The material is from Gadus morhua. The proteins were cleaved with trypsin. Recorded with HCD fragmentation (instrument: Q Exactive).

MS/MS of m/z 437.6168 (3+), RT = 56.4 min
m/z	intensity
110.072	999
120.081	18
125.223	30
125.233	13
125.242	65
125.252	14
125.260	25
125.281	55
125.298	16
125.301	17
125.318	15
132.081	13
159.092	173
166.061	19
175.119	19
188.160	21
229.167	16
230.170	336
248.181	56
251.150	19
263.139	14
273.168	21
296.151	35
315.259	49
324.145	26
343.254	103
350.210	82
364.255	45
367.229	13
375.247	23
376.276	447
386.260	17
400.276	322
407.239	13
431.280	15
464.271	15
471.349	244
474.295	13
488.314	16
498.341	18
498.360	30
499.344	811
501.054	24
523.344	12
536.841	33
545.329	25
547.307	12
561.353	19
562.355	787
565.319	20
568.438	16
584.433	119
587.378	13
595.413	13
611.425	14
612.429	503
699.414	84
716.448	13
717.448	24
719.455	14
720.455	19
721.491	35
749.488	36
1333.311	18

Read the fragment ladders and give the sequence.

Precursor: m/z 437.6168; charge: 3+; neutral mass: 1309.829 Da.

y series, read from the C-terminus, beginning at water plus a proton (19.018):
y1 376.276: +357.258 = K(+229.16)
y2 562.355: +186.079 = W
y3 699.414: +137.059 = H
End of the y ladder to MH+: 611.42 = a gap (residues unknown)

b series | from N-terminus | start H+ (1.007):
b1 343.254: +342.247 = L/I with the terminal +229.16
b2 400.276: +57.022 = G
b3 499.344: +99.068 = V
b4 612.429: +113.085 = L/I
b5 749.488: +137.059 = H
Remainder from the last b ion to MH+ minus water: 543.34 = a gap consistent with K(+229.16) + W

The match is (tmt)-IGVLHWK(tmt) (calculated mass 1309.828 Da). These steps cannot tell L from I.

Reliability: 99%
Peak assignments: 110.072 -> Imm-H; 159.092 -> Imm-W; 230.170 -> cleaved tag; 251.150 -> LH internal; 273.168 -> y_2-NH3²⁺; 296.151 -> HW-CO internal; 315.259 -> a_1; 324.145 -> HW internal; 343.254 -> b_1; 350.210 -> y_3²⁺; 375.247 -> b_5²⁺; 376.276 -> y_1; 400.276 -> b_2; 407.239 -> GVLH internal; 471.349 -> a_3; 499.344 -> b_3; 545.329 -> y_2-NH3; 562.355 -> y_2; 584.433 -> a_4; 612.429 -> b_4; 699.414 -> y_3; 721.491 -> a_5; 749.488 -> b_5